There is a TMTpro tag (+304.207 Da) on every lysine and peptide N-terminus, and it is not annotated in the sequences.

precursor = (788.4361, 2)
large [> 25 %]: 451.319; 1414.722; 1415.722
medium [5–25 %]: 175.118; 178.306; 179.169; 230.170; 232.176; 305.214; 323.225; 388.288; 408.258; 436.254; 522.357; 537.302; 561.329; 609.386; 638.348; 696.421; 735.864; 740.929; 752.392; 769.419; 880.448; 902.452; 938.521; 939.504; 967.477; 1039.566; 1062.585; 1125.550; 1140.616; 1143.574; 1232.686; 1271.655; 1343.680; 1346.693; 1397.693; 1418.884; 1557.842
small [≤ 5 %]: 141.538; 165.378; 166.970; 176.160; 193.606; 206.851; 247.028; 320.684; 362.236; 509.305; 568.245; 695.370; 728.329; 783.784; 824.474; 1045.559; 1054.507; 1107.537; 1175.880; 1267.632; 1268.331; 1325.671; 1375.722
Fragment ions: 451.319 -> y_1 +K | 522.357 -> y_2 +A | 609.386 -> y_3 +S | 696.421 -> y_4 +S | 824.474 -> y_5 +Q | 938.521 -> y_7 +GG | 1039.566 -> y_8 +T | 1140.616 -> y_9 +T | 436.254 -> b_1 +M | 537.302 -> b_2 +T | 638.348 -> b_3 +T | 695.370 -> b_4 +G | 752.392 -> b_5 +G | 880.448 -> b_6 +Q | 967.477 -> b_7 +S | 1054.507 -> b_8 +S | 1125.550 -> b_9 +A | 1107.537 -> b_9-H2O | 408.258 -> a_1 | 509.305 -> a_2 | 305.214 -> whole tag
Rank 1: MTTGGQSSAK
ID confidence: 0.99
Monoisotopic mass: 1574.8583 Da
Precursor error: -0.4 ppm
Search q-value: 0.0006
Protein match: Myosin-binding protein C, slow-type (Mybpc1, A0A571BEN1)
Location: 403-412
Measured neutral mass: 1574.858 Da
Termini: one end was not made by the enzyme
Stretches of unproven order: none

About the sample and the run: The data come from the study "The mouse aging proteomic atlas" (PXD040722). The sample was sourced from Mus musculus. Experimental condition: strain: C57BL/6J; genotype: wild type; mixed in run: ages 6, 15, 24 and 30 months. The proteins had been digested by trypsin. Acquired on Orbitrap Fusion Lumos.